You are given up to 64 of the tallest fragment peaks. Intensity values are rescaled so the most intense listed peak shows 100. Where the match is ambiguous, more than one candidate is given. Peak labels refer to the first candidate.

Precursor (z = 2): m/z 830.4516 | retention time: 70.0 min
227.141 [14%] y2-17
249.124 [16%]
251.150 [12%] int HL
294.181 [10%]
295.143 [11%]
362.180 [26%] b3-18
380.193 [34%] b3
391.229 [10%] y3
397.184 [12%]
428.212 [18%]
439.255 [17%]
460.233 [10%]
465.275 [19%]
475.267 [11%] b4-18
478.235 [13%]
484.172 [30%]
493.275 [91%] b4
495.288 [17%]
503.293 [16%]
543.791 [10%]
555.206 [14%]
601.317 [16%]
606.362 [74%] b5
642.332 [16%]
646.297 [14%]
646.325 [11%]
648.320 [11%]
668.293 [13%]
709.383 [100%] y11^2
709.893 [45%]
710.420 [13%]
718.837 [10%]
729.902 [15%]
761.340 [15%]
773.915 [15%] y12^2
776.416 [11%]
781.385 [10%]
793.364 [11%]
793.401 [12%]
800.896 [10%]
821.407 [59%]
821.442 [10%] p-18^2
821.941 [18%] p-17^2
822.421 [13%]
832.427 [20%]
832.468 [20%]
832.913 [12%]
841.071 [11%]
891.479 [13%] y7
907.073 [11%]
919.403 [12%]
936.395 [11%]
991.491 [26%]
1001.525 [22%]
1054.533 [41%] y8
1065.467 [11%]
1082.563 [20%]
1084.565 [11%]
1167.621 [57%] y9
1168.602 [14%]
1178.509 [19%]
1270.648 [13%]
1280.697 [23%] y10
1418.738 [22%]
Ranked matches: {"LEHLIYVNTWFPK": "secure, 99%"}
Elemental formula: C82H118N18O19
Calculated mass: 1658.8821 Da
Precursor error: +4.0 ppm
Explained intensity: 42%
Residues the ladder does not order: V7-W10, F11-K13

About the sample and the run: Species: Adineta vaga. Experimental condition: material: whole animal soluble protein extract. The digestion used trypsin. The mass spectrometer used for acquisition was timsTOF Pro.